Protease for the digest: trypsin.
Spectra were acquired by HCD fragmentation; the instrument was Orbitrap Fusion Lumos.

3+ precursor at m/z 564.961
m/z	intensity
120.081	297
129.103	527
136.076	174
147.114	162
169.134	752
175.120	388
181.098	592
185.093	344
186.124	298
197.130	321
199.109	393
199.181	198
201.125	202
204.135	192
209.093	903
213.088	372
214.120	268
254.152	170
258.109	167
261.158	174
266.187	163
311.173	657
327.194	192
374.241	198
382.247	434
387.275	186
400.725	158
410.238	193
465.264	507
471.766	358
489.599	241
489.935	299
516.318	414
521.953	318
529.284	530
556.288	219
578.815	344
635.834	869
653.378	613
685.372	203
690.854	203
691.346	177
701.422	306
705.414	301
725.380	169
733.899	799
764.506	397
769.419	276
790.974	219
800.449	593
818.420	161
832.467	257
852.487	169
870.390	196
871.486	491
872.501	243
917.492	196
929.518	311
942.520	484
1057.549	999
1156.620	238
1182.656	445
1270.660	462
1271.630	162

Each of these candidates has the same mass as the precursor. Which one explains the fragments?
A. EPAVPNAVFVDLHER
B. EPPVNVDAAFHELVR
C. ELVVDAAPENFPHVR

The answer is B.

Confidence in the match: high, 99%
Fragment ions: 120.081 immonium F; 169.134 internal-PV-28; 175.120 y1; 186.124 internal-VN-28; 197.130 internal-PV; 199.109 a2; 209.093 b2-18; 214.120 internal-VN; 258.109 internal-DAA; 311.173 internal-PVN; 327.194 y5(2+); 387.275 y3; 400.725 y6(2+); 471.766 y8(2+); 489.599 y13(3+); 489.935 y13(3+) 13C; 516.318 y4; 521.953 y14(3+); 529.284 y9(2+); 578.815 y10(2+); 635.834 y11(2+); 653.378 y5; 685.372 y12(2+); 725.380 y13-17(2+); 733.899 y13(2+); 800.449 y6; 871.486 y7; 942.520 y8; 1057.549 y9; 1156.620 y10; 1270.660 y11
Another precursor seems to contribute: IGLVKPGVPMDIVLNK (3+, m/z 565.01): 147.114 y1; 261.158 y2; 374.241 y3; 701.422 y6; 764.506 b8; 832.467 y7; 929.518 y8